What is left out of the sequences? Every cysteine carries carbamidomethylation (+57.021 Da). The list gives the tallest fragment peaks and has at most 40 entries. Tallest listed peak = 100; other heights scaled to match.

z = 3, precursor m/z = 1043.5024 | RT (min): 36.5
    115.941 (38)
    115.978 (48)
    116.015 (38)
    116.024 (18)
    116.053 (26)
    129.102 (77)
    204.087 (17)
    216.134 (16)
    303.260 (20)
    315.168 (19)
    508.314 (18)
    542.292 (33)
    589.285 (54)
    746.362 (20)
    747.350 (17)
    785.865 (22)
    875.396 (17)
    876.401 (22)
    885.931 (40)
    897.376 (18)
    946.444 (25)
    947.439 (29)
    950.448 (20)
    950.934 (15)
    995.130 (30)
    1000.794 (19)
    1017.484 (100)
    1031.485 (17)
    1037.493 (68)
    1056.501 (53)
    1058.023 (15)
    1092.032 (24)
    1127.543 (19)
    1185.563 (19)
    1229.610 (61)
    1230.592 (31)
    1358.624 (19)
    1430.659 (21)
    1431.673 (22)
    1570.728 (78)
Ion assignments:
- 589.285: y5
- 876.401: y8
- 947.439: y9
- 1229.610: y12
- 1358.624: y13
- 1570.728: y15
- 785.865: y15^2
- 1056.501: y21^2
- 1092.032: y22^2
- 1127.543: y23^2
- 315.168: b3
- 746.362: b8
- 875.396: b9
- 946.444: b10
- 1017.484: b11
- 1185.563: b13
- 1430.659: b16
- 885.931: b19^2
- 950.448: b20^2
- 129.102: y1-18
- 1037.493: p-18^3
- 216.134: int(SK)
- 542.292: int(PATGSK)
- 1431.673: b16 M+1
Best candidate: KGEGTTTAEAAPATGSKPDEPGKAGETPSEEK, strong, 90%
Chemical formula: C129H210N36O54
Monoisotopic mass: 3127.4793 Da
Explained intensity: 70%
Cleavages seen: 13 of 31
From protein: Neuromodulin (GAP43, P17677)
Measured neutral mass: 3127.485 Da

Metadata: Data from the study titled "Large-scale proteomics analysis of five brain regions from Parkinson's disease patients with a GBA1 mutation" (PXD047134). The sample is from Homo sapiens. Sample details: material: brain tissue; clinical group: idiopathic Parkinson's disease. Protein digestion was performed with trypsin. Instrument: Q Exactive HF (fragmentation by HCD).